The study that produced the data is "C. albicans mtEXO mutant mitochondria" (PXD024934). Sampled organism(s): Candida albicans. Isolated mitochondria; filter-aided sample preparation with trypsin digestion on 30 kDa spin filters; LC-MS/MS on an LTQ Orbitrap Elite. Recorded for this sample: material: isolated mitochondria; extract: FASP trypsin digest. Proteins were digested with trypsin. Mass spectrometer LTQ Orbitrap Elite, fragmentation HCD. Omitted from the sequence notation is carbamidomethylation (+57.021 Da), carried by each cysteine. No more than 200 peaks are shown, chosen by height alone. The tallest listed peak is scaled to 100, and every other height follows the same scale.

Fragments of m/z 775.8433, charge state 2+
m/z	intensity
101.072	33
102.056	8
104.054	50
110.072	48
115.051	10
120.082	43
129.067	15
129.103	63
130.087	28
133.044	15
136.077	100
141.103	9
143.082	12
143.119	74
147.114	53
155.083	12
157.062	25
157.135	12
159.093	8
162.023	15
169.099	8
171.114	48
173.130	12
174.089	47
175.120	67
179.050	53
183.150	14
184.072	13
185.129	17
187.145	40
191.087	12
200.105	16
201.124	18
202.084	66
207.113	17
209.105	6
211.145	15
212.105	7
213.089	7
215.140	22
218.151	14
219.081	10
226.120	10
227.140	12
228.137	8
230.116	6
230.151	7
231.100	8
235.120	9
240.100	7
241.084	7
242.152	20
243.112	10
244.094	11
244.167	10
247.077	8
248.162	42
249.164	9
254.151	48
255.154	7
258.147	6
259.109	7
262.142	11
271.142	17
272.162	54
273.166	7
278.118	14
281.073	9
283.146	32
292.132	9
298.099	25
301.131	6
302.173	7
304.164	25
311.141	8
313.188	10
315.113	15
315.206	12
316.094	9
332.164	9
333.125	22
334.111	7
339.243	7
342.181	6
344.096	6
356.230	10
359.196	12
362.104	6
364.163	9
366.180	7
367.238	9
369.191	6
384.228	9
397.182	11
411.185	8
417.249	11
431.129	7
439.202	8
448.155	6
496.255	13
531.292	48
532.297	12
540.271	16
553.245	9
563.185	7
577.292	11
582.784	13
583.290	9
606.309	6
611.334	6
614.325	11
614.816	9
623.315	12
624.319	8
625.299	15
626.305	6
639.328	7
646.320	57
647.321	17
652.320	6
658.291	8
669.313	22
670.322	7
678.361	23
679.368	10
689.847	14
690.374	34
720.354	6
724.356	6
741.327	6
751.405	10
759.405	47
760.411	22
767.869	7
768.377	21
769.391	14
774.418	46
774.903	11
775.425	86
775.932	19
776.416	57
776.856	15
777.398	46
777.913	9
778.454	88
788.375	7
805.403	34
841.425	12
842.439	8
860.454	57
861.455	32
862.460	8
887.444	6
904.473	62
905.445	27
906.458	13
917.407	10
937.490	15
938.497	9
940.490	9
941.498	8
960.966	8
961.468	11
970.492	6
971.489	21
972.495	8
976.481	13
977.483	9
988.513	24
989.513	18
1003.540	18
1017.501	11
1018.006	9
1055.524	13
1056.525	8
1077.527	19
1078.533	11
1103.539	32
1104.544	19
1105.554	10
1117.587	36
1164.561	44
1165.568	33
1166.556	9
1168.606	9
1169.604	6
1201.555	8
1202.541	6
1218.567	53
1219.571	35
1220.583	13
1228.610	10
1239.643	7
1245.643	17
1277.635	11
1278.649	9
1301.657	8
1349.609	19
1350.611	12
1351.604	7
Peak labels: y1 = 175.120 | y2 = 304.164 | y3 = 417.249 | y4 = 531.292 | y5 = 646.320 | y6 = 759.405 | y7 = 860.454 | y8 = 988.513 | y9 = 1103.539 | y10 = 1218.567 | y11 = 1349.609 | b2 = 202.084 | b3 = 333.125 | b4 = 448.155 | b5 = 563.185 | y7-H2O = 842.439 | y8-NH3 = 971.489 | b2-H2O = 184.072 | b3-H2O = 315.113 | b3-NH3 = 316.094 | b4-NH3 = 431.129 | a2 = 174.089 | internal SMD = 334.111 | internal MDD = 362.104 | imm(Q) = 101.072 | imm(E) = 102.056 | imm(M) = 104.054 | y4+i = 532.297 | y5+i = 647.321 | y6+i = 760.411 | y7+i = 861.455 | y7+2i = 862.460 | y8-NH3+i = 972.495 | y8+i = 989.513 | y9+i = 1104.544 | y9+2i = 1105.554 | y10+i = 1219.571 | y10+2i = 1220.583 | y11+i = 1350.611 | y11+2i = 1351.604
Proposed sequence: NSMDDQTIDNIER
Confidence: 0.99
Chemical formula: C60H99N19O27S
Calculated mass: 1549.6678 Da
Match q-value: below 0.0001
Organism: Candida albicans
Measured neutral mass: 1549.672 Da
Probably co-isolated: GITISTAHVEYETK [z=2] - y1 = 147.114 | b2 = 171.114 | y2 = 248.162 | b3 = 272.162 | y4 = 540.271 | y5 = 669.313 | y7 = 905.445 | y8 = 976.481 | y9 = 1077.527 | y10 = 1164.561